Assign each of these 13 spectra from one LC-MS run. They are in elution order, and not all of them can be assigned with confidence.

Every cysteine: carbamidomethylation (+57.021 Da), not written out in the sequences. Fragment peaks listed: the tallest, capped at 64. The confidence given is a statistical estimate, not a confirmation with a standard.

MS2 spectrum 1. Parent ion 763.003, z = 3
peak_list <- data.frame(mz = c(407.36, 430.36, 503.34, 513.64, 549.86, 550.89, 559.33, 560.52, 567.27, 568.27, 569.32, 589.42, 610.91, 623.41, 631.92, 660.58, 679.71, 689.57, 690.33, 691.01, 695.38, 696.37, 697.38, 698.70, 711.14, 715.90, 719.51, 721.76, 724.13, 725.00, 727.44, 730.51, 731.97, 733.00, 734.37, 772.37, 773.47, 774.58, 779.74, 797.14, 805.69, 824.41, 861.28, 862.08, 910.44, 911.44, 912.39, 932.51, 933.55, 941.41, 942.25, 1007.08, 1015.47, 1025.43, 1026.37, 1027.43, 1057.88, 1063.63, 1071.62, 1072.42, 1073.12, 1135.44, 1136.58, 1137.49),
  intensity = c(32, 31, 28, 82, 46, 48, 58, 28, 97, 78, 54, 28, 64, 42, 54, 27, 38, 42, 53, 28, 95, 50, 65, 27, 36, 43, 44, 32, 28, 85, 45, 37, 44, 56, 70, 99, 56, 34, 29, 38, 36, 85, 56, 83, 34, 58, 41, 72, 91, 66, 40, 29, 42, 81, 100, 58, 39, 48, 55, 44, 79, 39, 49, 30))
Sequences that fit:
1) CLRGEGVCTTQNSQ(+0.98)QCM(+15.99)LK (0.40)
2) CLRGEGVCTTQNSQQ(+0.98)CM(+15.99)LK (0.30)
3) CLRGEGVCTTQN(+0.98)SQQCM(+15.99)LK (0.25)
Protein: Acrosomal vesicle protein 1 (ACRV1, D3K5J6)
Residues: 209-227
Protein's organism: Sus scrofa
Observed mass: 2285.987 Da
Fragment annotation, taking the likeliest candidate:
b(7)	772.37
y(4)	567.27
y(5)	695.38
y(6)	824.41
y(8)	1025.43
b(8)	932.51
y(7)	911.44
b(7) isotope	773.47
b(11) 2+	631.92
y(5) isotope	696.37
y(7) isotope	912.39
b(14) 2+	797.14
y(3)	407.36
b(13)-NH3 2+	724.13

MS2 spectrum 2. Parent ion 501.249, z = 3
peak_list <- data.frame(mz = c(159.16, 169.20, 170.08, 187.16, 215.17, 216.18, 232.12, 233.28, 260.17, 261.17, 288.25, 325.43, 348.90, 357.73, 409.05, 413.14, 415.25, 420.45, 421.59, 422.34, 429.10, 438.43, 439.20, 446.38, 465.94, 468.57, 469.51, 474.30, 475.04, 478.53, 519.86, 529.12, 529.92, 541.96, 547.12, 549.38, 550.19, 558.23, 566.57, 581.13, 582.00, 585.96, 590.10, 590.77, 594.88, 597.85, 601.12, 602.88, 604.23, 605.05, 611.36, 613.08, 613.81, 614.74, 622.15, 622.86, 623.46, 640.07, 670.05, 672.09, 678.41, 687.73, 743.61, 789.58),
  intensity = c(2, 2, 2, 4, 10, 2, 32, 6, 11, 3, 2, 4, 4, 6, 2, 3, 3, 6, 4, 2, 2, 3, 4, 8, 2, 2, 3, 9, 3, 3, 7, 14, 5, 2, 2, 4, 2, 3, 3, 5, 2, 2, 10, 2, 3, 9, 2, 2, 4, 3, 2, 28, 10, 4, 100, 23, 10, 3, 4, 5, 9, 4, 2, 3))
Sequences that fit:
1) CVWTIEM(+15.99)KPGHK (0.99)
Modified residues: oxidation on M7
Explained intensity: 45%
Observed mass: 1500.725 Da
Fragment annotation:
y(10) 2+	622.15
a(2)	232.12
y(10)-H2O 2+	613.08
y(9) 2+ or b(4)-H2O	529.12
b(2)	260.17
b(11) 2+	678.41
b(4)	547.12
immonium W	159.16

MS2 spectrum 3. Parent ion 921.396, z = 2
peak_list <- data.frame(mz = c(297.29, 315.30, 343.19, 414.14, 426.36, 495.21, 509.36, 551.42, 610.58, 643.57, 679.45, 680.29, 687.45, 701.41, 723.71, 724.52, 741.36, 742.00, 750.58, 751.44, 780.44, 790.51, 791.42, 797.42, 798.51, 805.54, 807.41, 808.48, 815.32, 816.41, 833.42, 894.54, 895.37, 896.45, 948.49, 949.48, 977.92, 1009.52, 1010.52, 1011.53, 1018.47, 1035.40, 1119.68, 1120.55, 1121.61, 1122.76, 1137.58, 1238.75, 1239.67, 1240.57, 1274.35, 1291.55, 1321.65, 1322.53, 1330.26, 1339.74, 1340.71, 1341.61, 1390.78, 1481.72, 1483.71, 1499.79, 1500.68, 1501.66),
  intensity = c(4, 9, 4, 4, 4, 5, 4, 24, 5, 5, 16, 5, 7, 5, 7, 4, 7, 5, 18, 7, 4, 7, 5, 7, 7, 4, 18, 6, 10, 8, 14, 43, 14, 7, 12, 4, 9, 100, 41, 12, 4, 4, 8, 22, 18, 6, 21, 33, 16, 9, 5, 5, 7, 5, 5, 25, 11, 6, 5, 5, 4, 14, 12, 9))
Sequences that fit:
1) GEGVCTTQN(+0.98)SQQCMLK (0.98)
Modified residues: deamidation on N9
Explained intensity: 76%
Protein: Acrosomal vesicle protein 1 (ACRV1, D3K5J6)
Residues: 212-227
Protein's organism: Sus scrofa
Observed mass: 1840.777 Da
Fragment annotation:
y(8)	1009.52
y(7)	894.54
y(8) isotope	1010.52
y(10)	1238.75
y(11)	1339.74
y(4)	551.42
y(9)-NH3	1120.55
y(9)	1137.58
y(9)-NH3 isotope	1121.61
y(6)	807.41
y(12) 2+	750.58
y(10) isotope	1239.67
y(5)	679.45
y(12)	1499.79
b(8)	833.42
y(7) isotope	895.37
y(12) isotope	1500.68
b(9)	948.49
y(11) isotope	1340.71
b(8)-H2O	815.32
a(4)	315.30
y(9)-H2O	1119.68
b(7)-H2O	687.45
y(11)-H2O	1321.65
y(6)-NH3	790.51
y(6) isotope	808.48
y(12)-H2O	1481.72
y(5) isotope	680.29
y(11)-H2O isotope	1322.53
b(12)	1291.55
b(4)	343.19
b(10)-NH3	1018.47
a(8)	805.54
b(9) isotope	949.48
b(10)	1035.40

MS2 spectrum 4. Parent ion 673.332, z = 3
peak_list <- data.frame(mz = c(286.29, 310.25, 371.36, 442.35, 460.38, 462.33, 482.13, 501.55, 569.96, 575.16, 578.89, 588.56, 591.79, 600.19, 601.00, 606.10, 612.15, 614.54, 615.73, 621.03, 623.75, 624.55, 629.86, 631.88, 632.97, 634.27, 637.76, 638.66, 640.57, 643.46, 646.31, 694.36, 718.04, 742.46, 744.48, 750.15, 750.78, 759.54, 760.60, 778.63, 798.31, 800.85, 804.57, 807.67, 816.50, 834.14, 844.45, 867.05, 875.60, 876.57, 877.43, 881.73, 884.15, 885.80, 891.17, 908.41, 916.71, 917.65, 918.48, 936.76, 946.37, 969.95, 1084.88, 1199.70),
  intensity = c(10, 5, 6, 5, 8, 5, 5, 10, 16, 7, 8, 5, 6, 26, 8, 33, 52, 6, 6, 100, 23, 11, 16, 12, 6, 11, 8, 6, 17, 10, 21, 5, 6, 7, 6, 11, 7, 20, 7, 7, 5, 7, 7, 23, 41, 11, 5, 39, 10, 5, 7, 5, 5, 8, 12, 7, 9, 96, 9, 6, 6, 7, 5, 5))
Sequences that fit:
1) ALTTNCVWTIEM(+15.99)KP(+15.99)GHK (0.30)
Observed mass: 2016.974 Da
Fragment annotation:
y(10)-H2O 2+	621.03
y(15) 2+	917.65
y(15) 3+	612.15
y(13) 2+	816.50
y(14) 2+	867.05
y(13)-H2O 2+	807.67
y(12) 2+	759.54
y(10) 2+	629.86
b(3)	286.29
b(7)-H2O	742.46
b(8)	946.37

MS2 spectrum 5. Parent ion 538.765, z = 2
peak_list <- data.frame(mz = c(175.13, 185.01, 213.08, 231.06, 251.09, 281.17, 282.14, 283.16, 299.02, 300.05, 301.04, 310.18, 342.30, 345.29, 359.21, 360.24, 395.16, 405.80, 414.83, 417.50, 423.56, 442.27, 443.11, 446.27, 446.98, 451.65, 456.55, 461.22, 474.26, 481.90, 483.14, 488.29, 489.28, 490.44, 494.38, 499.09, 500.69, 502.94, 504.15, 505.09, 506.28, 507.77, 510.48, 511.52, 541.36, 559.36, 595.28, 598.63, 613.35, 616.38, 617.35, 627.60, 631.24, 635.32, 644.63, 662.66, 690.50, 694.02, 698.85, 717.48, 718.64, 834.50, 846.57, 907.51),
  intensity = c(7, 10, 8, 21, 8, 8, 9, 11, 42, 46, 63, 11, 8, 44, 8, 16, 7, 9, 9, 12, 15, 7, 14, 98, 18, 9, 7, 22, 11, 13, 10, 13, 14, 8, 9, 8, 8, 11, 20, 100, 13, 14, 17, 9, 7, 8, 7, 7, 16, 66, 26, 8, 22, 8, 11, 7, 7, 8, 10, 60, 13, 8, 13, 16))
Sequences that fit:
1) DN(+0.98)ETGITGIR (0.95)
Modified residues: deamidation on N2
Explained intensity: 41%
Observed mass: 1075.515 Da
Fragment annotation:
y(4)	446.27
y(6)	616.38
y(7)	717.48
y(3)	345.29
y(6) isotope	617.35
b(6)	631.24
b(4)	461.22
b(2)	231.06
b(3)	360.24
b(6)-H2O	613.35
b(4)-H2O	443.11
y(8)	846.57
y(7) isotope	718.64
y(5)	559.36
y(7) 2+	359.21
b(2)-H2O	213.08
y(5)-H2O	541.36
y(1)	175.13

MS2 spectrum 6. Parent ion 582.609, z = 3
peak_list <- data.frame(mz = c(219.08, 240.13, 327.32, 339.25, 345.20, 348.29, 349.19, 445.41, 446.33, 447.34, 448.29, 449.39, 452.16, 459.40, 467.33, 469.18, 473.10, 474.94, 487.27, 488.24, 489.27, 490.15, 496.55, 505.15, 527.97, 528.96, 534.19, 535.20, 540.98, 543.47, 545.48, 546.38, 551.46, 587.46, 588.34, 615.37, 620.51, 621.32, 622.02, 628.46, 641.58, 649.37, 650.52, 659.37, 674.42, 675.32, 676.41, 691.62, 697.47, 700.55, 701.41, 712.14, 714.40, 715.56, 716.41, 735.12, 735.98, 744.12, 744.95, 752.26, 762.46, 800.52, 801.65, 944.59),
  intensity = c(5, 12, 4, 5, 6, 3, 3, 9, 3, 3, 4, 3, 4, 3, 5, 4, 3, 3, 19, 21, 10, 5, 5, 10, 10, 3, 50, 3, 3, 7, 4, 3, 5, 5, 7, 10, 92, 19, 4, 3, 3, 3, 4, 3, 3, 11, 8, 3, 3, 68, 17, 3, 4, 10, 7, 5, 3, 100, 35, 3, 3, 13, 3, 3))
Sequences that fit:
1) GSLSCPGHWM(+15.99)GLGVNR isolated at M+2 (0.95)
Modified residues: oxidation on M10
Explained intensity: 59%
Observed mass: 1744.805 Da (M+2 peak)
Fragment annotation:
y(13) 2+	744.12
y(11) 2+	620.51
y(12) 2+	700.55
y(14) 3+	534.19
b(5)-H2O	487.27
y(14) 2+	800.52
b(3)-H2O	240.13
b(5)	505.15
y(6)	615.37
y(4)	445.41
y(9) 2+	543.47
b(4)	345.20
y(8) 2+	474.94
y(4) isotope	446.33
y(7)	762.46
b(7)	659.37

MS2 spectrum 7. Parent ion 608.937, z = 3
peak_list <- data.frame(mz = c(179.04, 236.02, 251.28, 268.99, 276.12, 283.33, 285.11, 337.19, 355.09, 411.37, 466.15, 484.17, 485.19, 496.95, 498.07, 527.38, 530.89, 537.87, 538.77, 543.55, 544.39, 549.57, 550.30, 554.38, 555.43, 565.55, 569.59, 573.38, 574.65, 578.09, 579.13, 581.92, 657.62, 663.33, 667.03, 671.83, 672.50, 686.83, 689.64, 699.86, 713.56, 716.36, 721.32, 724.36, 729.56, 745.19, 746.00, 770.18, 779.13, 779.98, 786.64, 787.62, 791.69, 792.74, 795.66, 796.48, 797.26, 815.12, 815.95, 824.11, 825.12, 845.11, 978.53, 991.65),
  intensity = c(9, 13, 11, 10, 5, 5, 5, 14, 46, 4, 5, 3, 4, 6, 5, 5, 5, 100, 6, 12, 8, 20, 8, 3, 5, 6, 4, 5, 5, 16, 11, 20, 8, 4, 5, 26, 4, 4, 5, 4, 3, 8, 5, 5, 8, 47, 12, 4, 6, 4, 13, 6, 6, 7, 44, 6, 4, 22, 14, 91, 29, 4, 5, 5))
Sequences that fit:
1) LHCAGRPLSYWM(+15.99)TGC (0.98)
Modified residues: oxidation on M12
Explained intensity: 38%
Protein: Lysozyme like 6 (LYZL6, A0A8D0MBH6)
Residues: 131-145
Protein's organism: Sus scrofa
Observed mass: 1823.789 Da
Fragment annotation:
b(14) 2+	824.11
b(12) 2+	745.19
b(13) 2+	795.66
b(11) 2+	671.83
b(10) 2+	578.09
y(3)	337.19
b(13)-H2O 2+	786.64
y(2)	236.02
b(2)	251.28
y(1)	179.04
y(4)-H2O	466.15
y(11) 2+	672.50
b(3)	411.37
y(4)	484.17

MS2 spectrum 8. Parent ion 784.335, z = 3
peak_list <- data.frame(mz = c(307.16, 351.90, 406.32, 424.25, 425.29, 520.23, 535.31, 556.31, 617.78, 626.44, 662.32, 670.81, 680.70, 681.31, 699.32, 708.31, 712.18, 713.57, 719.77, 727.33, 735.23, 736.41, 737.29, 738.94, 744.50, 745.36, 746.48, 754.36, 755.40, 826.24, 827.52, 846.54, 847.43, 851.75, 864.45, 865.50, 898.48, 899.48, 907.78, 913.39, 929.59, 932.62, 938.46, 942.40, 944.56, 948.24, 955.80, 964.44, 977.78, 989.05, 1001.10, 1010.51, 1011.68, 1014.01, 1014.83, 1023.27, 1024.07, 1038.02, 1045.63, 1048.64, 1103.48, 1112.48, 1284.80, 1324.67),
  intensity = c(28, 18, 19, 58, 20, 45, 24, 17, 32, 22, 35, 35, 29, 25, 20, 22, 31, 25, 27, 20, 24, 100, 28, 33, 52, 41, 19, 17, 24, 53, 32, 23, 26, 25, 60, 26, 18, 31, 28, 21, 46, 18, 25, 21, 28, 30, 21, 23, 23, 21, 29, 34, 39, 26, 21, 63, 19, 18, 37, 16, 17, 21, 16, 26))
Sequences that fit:
1) FIYGGCQGNN(+0.98)NNFQSENVCK (0.40)
2) FIYGGCQGN(+0.98)NNNFQSENVCK (0.30)
3) FIYGGCQGNNN(+0.98)NFQSENVCK (0.15)
4) FIYGGCQGNNNN(+0.98)FQSENVCK (0.10)
Observed mass: 2349.983 Da
Fragment annotation, taking the likeliest candidate:
y(6)	736.41
b(18) 2+	1023.27
y(7)	864.45
b(3)	424.25
b(7)	826.24
b(13) 2+	744.50
y(4)	520.23
y(8)	1011.68
b(12) 2+	670.81
y(14) 2+	827.52
y(15) 2+ or b(16)-H2O 2+	907.78
y(6) isotope	737.29
y(2)	307.16
y(7) isotope	865.50
y(7)-NH3	847.43
b(18)-H2O 2+	1014.01
b(15) 2+	851.75
y(12) 2+ or b(13)-H2O 2+	735.23
y(17) 2+ or b(17)-H2O 2+	964.44
b(10)	1112.48
b(3) isotope	425.29
y(3)	406.32

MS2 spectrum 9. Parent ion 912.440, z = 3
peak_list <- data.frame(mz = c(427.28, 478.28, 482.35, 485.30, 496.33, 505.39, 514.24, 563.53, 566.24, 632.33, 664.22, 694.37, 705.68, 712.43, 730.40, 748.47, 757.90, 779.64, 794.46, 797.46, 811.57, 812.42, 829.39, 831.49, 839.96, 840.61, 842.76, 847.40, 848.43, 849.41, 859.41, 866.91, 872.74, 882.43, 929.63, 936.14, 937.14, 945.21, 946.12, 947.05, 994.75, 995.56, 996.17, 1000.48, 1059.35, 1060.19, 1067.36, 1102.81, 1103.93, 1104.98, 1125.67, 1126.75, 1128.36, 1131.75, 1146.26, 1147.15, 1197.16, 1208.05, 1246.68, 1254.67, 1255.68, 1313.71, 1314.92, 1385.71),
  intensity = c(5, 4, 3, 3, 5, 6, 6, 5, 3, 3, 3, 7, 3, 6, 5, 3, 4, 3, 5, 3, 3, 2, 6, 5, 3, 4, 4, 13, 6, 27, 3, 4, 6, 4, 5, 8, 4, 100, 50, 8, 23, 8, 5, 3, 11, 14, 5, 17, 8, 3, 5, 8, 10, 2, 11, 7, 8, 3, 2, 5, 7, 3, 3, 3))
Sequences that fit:
1) EVDTSSEVP(+15.99)ITTM(+15.99)TSPVSSHITATGR (0.30)
Observed mass: 2734.298 Da
Fragment annotation:
y(18) 2+	945.21
y(19) 2+	994.75
y(21) 2+	1102.81
b(8)	847.40
y(20) 2+ or b(20) 2+	1059.35
y(22) 2+	1146.26
y(18)-H2O 2+	936.14
b(8)-H2O	829.39
b(5)-H2O	514.24
y(5)	505.39
b(8) isotope	848.43
y(11)	1125.67
b(4)-H2O	427.28
y(13)	1313.71
b(7)	748.47

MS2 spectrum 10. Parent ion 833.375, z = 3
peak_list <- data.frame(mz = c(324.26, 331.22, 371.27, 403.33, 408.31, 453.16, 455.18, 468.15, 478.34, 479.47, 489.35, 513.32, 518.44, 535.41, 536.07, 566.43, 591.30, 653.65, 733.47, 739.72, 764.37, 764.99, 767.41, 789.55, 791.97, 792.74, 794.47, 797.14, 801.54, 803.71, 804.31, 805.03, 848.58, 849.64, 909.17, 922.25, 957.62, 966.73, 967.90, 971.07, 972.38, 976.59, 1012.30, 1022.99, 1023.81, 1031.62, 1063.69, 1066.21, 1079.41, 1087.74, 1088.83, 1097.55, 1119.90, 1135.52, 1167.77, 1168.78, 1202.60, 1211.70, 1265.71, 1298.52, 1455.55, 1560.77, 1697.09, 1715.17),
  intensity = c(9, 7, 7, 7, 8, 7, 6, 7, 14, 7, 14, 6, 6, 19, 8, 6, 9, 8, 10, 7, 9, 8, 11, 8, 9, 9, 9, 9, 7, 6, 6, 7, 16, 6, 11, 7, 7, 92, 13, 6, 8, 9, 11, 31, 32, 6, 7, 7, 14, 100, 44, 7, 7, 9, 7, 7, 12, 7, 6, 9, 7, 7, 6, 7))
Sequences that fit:
1) YCEINEYGGNSFSKPCIFPSK isolated at M+1 (0.80)
2) YCEINEYGGN(+0.98)SFSKPCIFPSK (0.05)
Protein: Epididymal sperm-binding protein 1 (ELSPBP1, Q7YR83)
Residues: 114-134
Protein's organism: Sus scrofa
Observed mass: 2497.103 Da (M+1 peak)
Fragment annotation, taking the likeliest candidate:
y(19) 2+	1087.74
y(17) 2+	966.73
y(18) 2+	1022.99
y(7)	848.58
y(4)	478.34
b(8)-NH3	1012.30
y(6)-H2O	733.47
b(2)	324.26
y(8)	976.59
y(5)	591.30
b(7)	972.38
y(9)	1063.69
y(3)	331.22
b(3)	453.16
y(17)-H2O 2+	957.62
b(4)	566.43
y(7) isotope	849.64

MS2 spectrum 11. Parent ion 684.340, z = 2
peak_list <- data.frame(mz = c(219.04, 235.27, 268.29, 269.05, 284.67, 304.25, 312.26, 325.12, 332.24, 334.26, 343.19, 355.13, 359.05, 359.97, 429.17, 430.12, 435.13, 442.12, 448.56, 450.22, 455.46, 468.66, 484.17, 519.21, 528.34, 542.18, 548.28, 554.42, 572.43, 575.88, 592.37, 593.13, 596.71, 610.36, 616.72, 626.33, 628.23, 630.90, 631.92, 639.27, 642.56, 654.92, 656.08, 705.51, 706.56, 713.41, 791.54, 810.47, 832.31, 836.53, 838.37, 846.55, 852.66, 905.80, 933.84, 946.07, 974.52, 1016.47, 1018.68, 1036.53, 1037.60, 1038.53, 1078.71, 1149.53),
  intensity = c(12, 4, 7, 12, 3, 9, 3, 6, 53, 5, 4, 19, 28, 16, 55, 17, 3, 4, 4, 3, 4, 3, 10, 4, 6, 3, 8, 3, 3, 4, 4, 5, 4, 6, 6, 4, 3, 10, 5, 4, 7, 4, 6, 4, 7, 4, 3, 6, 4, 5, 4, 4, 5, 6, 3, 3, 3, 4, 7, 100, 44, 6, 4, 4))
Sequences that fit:
1) M(+15.99)AIPYLN(+0.98)LACGK (0.90)
Modified residues: oxidation on M1 and deamidation on N7
Explained intensity: 50%
Observed mass: 1366.665 Da
Fragment annotation:
y(9)	1036.53
b(4)	429.17
b(3) or y(6) 2+	332.24
y(9) isotope	1037.60
b(4) isotope	430.12
b(2)	219.04
a(3)	304.25
y(5)	548.28
b(5)	592.37
y(10)	1149.53
y(4)	435.13

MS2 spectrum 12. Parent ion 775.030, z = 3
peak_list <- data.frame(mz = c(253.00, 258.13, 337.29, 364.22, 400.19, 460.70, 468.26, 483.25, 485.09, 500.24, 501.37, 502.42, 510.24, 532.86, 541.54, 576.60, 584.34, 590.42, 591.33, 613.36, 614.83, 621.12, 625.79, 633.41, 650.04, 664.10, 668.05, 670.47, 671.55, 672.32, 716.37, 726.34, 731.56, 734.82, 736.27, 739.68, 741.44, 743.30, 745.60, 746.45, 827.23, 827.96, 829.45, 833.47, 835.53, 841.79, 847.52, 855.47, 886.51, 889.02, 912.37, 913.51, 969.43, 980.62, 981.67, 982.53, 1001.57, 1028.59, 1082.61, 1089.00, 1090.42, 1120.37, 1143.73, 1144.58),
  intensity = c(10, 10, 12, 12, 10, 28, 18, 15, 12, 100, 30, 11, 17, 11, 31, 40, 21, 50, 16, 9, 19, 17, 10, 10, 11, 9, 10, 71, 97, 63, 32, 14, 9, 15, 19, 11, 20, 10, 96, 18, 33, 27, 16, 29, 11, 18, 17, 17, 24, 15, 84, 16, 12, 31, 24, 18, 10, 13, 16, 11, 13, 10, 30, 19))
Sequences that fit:
1) DSHHPASSFN(+0.98)VYFYGIPQGAK (0.60)
Observed mass: 2322.068 Da
Fragment annotation:
y(5)	500.24
b(13) 2+	745.60
b(16) 2+	912.37
y(7)	670.47
b(14) 2+	827.23
b(10) 2+	541.54
y(9)	980.62
y(5) isotope	501.37
y(10)	1143.73
y(8)	833.47
y(9) isotope	981.67
y(10) isotope	1144.58
b(20) 2+	1089.00
y(6)	613.36

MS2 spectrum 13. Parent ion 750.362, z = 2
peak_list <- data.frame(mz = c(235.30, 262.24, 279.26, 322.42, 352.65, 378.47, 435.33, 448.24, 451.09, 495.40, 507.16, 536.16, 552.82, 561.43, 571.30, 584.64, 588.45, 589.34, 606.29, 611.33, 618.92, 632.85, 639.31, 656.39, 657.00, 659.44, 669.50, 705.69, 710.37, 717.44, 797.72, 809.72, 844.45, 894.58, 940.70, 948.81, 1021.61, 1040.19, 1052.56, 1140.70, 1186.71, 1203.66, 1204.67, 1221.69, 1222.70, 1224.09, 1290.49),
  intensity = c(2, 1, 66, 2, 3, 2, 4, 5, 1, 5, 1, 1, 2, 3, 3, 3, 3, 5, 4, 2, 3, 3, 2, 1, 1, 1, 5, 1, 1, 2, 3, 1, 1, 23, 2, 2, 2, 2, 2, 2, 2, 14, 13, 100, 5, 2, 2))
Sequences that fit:
1) FNVSGTPQQYVPY (0.99)
Modified residues: none
Explained intensity: 74%
Protein: NADH dehydrogenase [ubiquinone] 1 alpha subcomplex subunit 12 (NDUFA12, A0A4X1SJF2)
Residues: 115-127
Protein's organism: Sus scrofa
Observed mass: 1498.709 Da
Fragment annotation:
b(11)	1221.69
y(2)	279.26
y(7)	894.58
b(11)-H2O	1203.66
b(6)-NH3	589.34
b(4)	448.24
b(11) isotope	1222.70
y(5)	669.50
b(6)	606.29
b(6)-H2O	588.45
y(6)	797.72

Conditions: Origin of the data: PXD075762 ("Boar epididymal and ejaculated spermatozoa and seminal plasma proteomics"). Source organism: Sus scrofa domesticus. The study characterises the proteomes of boar epididymal spermatozoa, ejaculated spermatozoa and seminal plasma to identify seminal plasma proteins bound to ejaculated sperm. Pooled samples from several boars were separated by SDS-PAGE into 20 gel bands each, and each band was analysed by nanoLC-MS/MS, in technical triplicate for the sperm samples. SDS protein extraction, SDS-PAGE (4-20%) cut into 20 bands, in-gel digestion, C18 zip-tip cleanup; nanoLC (PepMap C18 50 cm, 90 min gradient) on LTQ Orbitrap Velos, positive DDA top-20 CID. The sample: strain: Pietrain; material: ejaculated spermatozoa; health: mature fertile; fraction: gel band 17; extract: SDS extraction, SDS-PAGE in-gel tryptic digest. The protease used was trypsin. Which instrument and fragmentation? LTQ Orbitrap Velos and CID. Fragment tolerance: 0.5 m/z.